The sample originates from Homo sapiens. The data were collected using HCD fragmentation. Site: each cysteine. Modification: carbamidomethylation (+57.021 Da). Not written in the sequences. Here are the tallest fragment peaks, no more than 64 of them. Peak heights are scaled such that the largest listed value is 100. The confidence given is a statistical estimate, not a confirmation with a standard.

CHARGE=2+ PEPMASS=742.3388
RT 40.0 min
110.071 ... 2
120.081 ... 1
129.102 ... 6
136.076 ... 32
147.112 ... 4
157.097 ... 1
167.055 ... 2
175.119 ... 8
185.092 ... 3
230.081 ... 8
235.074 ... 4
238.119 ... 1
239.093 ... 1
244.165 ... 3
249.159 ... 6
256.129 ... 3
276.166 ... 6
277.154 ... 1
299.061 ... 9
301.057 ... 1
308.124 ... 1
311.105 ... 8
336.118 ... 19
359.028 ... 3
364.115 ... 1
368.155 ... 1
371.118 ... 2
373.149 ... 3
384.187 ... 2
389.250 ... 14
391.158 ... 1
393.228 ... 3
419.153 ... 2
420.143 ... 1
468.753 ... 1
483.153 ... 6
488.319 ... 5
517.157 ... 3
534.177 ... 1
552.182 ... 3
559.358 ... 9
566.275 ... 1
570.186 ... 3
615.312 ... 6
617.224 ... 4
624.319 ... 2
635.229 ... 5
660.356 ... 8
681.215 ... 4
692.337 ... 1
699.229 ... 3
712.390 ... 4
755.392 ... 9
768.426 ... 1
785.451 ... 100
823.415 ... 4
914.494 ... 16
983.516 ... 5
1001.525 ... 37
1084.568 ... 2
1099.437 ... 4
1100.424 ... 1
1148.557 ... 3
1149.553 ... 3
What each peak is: 785.451 = y7; 1001.525 = y9; 136.076 = imm(Y); 336.118 = b3; 914.494 = y8; 389.250 = y3; 559.358 = y5; 311.105 = internal-YM[Oxidation]; 175.119 = y1; 483.153 = b4; 276.166 = y2; 488.319 = y4; 983.516 = y9-H2O; 635.229 = b6-CH4SO; 235.074 = internal-M[Oxidation]S; 681.215 = b6-H2O; 1149.553 = y10 M+1; 393.228 = y7²⁺; 1148.557 = y10; 699.229 = b6; 570.186 = b5; 419.153 = b4-CH4SO; 1084.568 = y10-CH4SO; 308.124 = a3; 364.115 = internal-M[Oxidation]SE; 768.426 = y7-NH3; 566.275 = y10-NH3²⁺
Candidate: GDYM[Oxidation]SEPEAVLTR, confident, 99%
Molecular formula: C62H98N16O24S | Monoisotopic mass: 1482.6661 Da | Precursor mass error: -2.0 ppm | Intensity explained: 72% | Bond coverage: 9 of 12 | Protein's organism: Homo sapiens | Observed mass: 1482.663 Da | Order not fixed by the main ion series: G1-Y3, P7-E8